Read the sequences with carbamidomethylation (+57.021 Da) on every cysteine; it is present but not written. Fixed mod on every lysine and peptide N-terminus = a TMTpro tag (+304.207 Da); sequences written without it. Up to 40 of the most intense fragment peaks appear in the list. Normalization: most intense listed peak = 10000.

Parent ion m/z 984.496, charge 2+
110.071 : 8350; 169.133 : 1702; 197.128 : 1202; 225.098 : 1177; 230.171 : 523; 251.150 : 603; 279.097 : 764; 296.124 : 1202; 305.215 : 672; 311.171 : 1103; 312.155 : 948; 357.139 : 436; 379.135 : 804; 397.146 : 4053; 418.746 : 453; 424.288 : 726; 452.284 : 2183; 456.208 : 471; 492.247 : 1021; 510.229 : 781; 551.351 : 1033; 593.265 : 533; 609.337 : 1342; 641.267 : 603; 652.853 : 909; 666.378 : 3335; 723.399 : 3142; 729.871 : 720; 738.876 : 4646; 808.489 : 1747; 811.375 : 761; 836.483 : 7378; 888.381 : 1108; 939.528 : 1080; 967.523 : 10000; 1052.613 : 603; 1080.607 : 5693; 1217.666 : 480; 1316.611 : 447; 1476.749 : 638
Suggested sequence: FVDGLMIHSGDPVNY, 99%
Share of listed intensity explained: 93%
Bond coverage: 11 of 14
Precursor neutral mass: 1966.977 Da
Residues whose order the peaks leave open: G10-D11, P12-V13, N14-Y15
Peak identities: y(2) at 296.124 | y(4) at 492.247 | y(8) at 888.381 | b(1) at 452.284 | b(2) at 551.351 | b(3) at 666.378 | b(4) at 723.399 | b(5) at 836.483 | b(6) at 967.523 | b(7) at 1080.607 | b(8) at 1217.666 | b(8)++ at 609.337 | b(9)++ at 652.853 | b(11) at 1476.749 | b(11)++ at 738.876 | y(2)-NH3 at 279.097 | b(11)-H2O++ at 729.871 | a(1) at 424.288 | a(5) at 808.489 | a(6) at 939.528 | a(7) at 1052.613 | int PV-CO at 169.133 | int PV at 197.128 | int HS at 225.098 | int IH at 251.150 | int PVN at 311.171 | int DPV at 312.155 | int SGDP at 357.139 | int HSGD at 397.146 | imm H at 110.071 | tag ion at 305.215

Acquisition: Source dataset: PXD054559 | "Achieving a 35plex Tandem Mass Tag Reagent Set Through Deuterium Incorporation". Sample from Homo sapiens. The sample: material: cells. The proteins were cleaved with trypsin. Fragment ions were generated by HCD.